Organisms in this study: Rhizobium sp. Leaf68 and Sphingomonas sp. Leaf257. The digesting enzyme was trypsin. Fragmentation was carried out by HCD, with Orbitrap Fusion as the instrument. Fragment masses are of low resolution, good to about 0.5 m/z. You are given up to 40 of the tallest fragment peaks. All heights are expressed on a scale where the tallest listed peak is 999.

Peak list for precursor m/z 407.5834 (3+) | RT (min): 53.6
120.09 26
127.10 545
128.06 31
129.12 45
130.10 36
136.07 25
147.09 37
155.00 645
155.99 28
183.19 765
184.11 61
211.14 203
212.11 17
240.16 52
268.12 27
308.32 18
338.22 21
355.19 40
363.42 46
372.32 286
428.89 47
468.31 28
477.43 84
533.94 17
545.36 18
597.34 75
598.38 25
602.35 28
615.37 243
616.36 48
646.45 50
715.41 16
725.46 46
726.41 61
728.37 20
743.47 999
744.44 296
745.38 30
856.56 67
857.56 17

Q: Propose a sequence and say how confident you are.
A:
#1 GPIPLPTRIEK [very high]

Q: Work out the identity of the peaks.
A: a2 at 127.10 | y1-H2O at 129.12 | y1 at 147.09 | b2 at 155.00 | b4++ at 183.19 | b3 at 268.12 | y6++ at 372.32 | y7++ at 428.89 | y8-H2O++ at 468.31 | y8++ at 477.43 | y4 at 545.36 | y5 at 646.45 | y6-H2O at 725.46 | y6-NH3 at 726.41 | y6 at 743.47 | y6 isotope at 744.44 | y7 at 856.56 | y7 isotope at 857.56

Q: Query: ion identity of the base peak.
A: The peak at m/z 743.47 belongs to y6, i.e. the last 6 residues (PTRIEK), charge 1+.

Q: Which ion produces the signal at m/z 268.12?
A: The identity of the m/z 268.12 peak is b3: the first 3 residues (GPI), charge 1+.